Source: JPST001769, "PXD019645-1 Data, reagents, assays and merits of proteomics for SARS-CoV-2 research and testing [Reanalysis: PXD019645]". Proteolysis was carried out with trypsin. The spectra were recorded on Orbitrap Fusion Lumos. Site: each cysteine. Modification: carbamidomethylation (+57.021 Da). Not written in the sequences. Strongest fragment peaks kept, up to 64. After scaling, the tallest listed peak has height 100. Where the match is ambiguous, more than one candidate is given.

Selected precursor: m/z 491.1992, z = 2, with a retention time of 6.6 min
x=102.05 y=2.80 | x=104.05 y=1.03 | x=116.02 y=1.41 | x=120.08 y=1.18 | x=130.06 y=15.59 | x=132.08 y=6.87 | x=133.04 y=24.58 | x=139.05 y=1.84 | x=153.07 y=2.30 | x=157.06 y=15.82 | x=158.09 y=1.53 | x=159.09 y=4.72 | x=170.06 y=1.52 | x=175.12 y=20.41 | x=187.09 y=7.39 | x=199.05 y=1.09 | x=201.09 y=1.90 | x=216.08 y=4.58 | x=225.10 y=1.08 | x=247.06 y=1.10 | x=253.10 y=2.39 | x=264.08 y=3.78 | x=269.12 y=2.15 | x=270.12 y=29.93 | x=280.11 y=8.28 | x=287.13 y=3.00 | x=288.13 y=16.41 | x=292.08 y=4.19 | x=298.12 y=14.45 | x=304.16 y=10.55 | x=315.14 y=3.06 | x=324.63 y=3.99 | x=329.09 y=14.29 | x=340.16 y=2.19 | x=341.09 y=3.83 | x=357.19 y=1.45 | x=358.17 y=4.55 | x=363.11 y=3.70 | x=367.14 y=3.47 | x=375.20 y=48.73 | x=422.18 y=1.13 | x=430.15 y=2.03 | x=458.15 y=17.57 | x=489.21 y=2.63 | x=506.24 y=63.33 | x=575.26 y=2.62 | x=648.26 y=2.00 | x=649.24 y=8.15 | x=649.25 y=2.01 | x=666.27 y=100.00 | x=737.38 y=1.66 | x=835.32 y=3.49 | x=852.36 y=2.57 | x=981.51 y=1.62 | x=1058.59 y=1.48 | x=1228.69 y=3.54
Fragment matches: 175.12 y1 +R; 304.16 y2 +E; 375.20 y3 +A; 506.24 y4 +M; 666.27 y5 +C; 158.09 y1-NH3; 287.13 y2-NH3; 357.19 y3-H2O; 358.17 y3-NH3; 489.21 y4-NH3; 648.26 y5-H2O; 649.24 y5-NH3; 324.63 y5-H2O 2+; 835.32 y6-NH3; 298.12 b2-H2O; 458.15 b3-H2O; 102.05 a1; 288.13 a2; 201.09 internal-AE; 264.08 internal-CM-CO; 292.08 internal-CM; 363.11 internal-CMA; 104.05 immonium M; 133.04 immonium C(cam); 159.09 immonium W
Putative IDs:
- EWCMAER (99%)
Modifications: only the fixed ones
Elemental formula: C40H60N12O13S2
Monoisotopic mass: 980.3844 Da
Precursor error: -0.6 ppm
Matched intensity: 71%
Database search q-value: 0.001
Stretches of unproven order: E1-W2